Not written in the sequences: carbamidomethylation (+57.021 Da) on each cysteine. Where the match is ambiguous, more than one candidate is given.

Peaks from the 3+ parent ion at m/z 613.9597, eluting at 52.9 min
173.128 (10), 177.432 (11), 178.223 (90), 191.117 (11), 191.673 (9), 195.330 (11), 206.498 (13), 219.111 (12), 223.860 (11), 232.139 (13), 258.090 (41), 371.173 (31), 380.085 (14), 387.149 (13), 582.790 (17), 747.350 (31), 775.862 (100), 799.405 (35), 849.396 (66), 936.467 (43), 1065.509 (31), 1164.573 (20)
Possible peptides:
  AAFGDDVVEHYLNYAR, very likely
Formula: C83H118N22O26 | Calculated monoisotopic mass: 1838.8588 Da | Error: -0.8 ppm | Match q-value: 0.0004 | Protein: Gamma-glutamylisopropylamide synthetase (MSMEG_2595, A0QVJ4) | Location: 420-435 | Neutral mass: 1838.857 Da | Order not fixed by the main ion series: D5-V7, Y11-R16
Fragment matches:
173.128 10 none
177.432 11 none
178.223 90 none
191.117 11 internal AF-CO
191.673 9 none
195.330 11 none
206.498 13 none
219.111 12 internal AF
223.860 11 none
232.139 13 none
258.090 41 none
371.173 31 none
380.085 14 none
387.149 13 internal GDDV
582.790 17 y9²⁺
747.350 31 y12²⁺
775.862 100 y13²⁺
799.405 35 y6
849.396 66 y14²⁺
936.467 43 y7
1065.509 31 y8
1164.573 20 y9

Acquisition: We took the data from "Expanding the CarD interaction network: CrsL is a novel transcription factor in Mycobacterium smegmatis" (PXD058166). The sample originates from Mycolicibacterium smegmatis. Experimental condition: material: cells; genotype: CarD-FLAG; treatment: anhydrotetracycline induction; dose: 1 ng/mL anhydrotetracycline; time: exponential phase (6 h); medium: Middlebrook 7H9 with 0.2% glycerol and 0.05% Tween 80; extract: anti-FLAG immunoprecipitation eluate. Protein digestion was performed with trypsin. Fragmentation: HCD; instrument: Orbitrap Fusion Lumos.